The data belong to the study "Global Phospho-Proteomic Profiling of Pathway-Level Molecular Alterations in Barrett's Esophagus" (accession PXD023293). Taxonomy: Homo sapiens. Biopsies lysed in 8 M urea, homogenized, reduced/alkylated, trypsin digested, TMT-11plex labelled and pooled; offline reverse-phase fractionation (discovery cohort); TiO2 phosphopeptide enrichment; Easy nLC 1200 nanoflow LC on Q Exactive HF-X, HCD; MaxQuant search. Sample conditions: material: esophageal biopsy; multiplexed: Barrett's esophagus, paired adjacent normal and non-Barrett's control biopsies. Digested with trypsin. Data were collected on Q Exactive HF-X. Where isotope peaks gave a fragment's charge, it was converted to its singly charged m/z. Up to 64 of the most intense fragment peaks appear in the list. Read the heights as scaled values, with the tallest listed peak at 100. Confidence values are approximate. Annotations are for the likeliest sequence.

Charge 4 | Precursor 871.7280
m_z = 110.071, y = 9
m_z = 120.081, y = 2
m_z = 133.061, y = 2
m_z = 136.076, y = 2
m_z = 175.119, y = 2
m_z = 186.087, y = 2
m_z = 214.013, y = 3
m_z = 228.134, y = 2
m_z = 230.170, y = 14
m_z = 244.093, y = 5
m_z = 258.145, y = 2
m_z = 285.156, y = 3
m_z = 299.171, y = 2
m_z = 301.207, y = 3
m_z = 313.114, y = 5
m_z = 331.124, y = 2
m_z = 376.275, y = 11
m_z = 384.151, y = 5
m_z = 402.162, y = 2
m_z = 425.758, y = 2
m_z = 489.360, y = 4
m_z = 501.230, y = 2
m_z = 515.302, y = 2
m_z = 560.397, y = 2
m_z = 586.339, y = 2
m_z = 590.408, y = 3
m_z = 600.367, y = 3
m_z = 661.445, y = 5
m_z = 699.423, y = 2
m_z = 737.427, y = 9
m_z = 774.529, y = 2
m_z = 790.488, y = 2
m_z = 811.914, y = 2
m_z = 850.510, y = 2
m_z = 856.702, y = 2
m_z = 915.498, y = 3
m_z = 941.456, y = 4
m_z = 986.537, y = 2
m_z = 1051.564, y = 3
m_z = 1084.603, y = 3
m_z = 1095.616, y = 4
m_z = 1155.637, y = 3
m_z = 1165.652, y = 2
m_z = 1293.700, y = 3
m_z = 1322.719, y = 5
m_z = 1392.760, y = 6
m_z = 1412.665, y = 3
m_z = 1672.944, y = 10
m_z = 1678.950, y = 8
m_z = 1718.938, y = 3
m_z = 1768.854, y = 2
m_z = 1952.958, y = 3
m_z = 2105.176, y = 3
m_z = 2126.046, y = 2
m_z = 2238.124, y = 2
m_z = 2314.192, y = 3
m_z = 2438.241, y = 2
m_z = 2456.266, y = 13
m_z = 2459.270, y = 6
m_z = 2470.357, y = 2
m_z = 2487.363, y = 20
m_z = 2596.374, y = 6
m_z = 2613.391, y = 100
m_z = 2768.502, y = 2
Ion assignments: 2487.363 y18 | 230.170 whole tag | 376.275 y1 | 110.071 immonium H | 1392.760 y10 | 244.093 b2 | 384.151 b4-18 | 313.114 b3-18 | 661.445 y4 | 489.360 y2 | 285.156 int. VQG | 2105.176 y14 | 590.408 y3 | 774.529 y5 | 136.076 immonium Y | 402.162 b4 | 258.145 int. SAV | 228.134 int. GVA | 501.230 b5 | 2470.357 y18-17 | 120.081 immonium F | 299.171 int. QGL | 331.124 b3 | 2768.502 y21-17
Interpretation: DQSAVVVQGLPEGVAFK[+229.1629]HPENYDLATLK[+229.1629] - 0.90
Mods: a TMT 6/10/11-plex tag on K17 and a TMT 6/10/11-plex tag on K28 | Elemental formula: C152[13C]8H253N37[15N]2O47 | Calculated mass: 3482.8815 Da | Precursor error: +0.4 ppm | Cleavages seen: 12 of 27 | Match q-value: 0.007 | From protein: General transcription factor II-I (GTF2I, P78347) | Protein's organism: Homo sapiens